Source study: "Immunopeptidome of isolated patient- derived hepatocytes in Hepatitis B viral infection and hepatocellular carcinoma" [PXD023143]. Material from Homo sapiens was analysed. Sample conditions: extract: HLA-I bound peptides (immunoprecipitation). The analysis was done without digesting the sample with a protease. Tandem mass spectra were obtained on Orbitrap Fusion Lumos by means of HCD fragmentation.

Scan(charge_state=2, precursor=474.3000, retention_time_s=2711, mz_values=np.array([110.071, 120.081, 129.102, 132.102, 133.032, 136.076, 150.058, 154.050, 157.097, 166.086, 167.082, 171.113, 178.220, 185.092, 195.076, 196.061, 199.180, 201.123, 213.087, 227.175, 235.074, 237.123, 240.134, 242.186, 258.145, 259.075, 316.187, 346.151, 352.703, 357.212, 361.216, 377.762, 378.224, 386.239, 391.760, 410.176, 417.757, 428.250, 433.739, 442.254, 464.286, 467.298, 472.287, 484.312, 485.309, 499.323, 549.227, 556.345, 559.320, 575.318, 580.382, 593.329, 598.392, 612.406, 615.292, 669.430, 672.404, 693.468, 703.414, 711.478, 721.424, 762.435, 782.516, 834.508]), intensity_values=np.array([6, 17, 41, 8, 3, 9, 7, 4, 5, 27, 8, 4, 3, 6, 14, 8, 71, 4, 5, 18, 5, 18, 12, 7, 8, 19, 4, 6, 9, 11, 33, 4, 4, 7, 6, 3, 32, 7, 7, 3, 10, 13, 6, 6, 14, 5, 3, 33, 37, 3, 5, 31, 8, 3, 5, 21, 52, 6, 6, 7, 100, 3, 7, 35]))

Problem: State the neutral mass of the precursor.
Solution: 946.585 Da, the result of (m/z minus 1.00728) times 2.

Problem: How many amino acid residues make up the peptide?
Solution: It has 8 residues.

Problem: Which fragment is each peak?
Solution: y1 = 166.086; y2 = 237.123; y4 = 464.286; y5 = 593.329; y6 = 721.424; y6^2 = 361.216; y7 = 834.508; y7^2 = 417.757; b2 = 227.175; b4 = 484.312; b5 = 612.406; b6 = 711.478; b7 = 782.516; b7^2 = 391.760; y5-H2O = 575.318; y6-H2O = 703.414; y6-NH3^2 = 352.703; b6-H2O = 693.468; a2 = 199.180; internal VA = 171.113; internal KE-H2O = 240.134; internal LK = 242.186; internal KE = 258.145; internal EKV = 357.212; internal KEK = 386.239; internal EKVA = 428.250; internal KEKV = 485.309; internal LKEK = 499.323; F immonium = 120.081

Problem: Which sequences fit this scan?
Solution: ILKEKVAF [very high]

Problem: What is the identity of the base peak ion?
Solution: m/z 721.424 is identified as y6, representing the last 6 residues (KEKVAF), charge 1+.